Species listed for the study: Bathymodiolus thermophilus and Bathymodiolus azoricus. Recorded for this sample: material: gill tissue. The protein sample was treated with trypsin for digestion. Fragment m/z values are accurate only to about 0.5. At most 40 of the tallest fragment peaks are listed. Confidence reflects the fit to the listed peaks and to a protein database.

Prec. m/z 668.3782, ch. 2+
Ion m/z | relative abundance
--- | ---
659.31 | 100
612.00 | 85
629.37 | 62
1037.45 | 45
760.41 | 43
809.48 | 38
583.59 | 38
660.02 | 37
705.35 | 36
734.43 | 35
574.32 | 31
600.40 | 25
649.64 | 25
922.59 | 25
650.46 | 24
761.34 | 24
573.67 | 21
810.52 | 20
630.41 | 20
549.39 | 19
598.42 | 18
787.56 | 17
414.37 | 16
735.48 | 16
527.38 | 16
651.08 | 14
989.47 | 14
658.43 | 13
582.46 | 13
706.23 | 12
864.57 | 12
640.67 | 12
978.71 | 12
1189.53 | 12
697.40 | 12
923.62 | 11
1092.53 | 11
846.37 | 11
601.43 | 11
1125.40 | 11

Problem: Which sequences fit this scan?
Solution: IGKDLFLSDTVK (secure)

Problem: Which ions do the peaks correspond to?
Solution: precursor-H2O²⁺ = 659.31, y11²⁺ = 612.00, y9 = 1037.45, y7 = 809.48, y10²⁺ = 583.59, y8 = 922.59, y7 iso1 = 810.52, y5 = 549.39, b7 = 787.56, b4 = 414.37, b5 = 527.38, b9 = 989.47, y8 iso1 = 923.62

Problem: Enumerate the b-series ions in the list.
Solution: b4, b5, b7 and b9.

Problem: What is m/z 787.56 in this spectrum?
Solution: The ion observed at m/z 787.56 is b7. It represents the first 7 residues (IGKDLFL), charge 1+.

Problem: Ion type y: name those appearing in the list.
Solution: y5, y7, y8, y9, y10 and y11.

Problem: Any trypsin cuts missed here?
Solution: 1 skipped, after K3.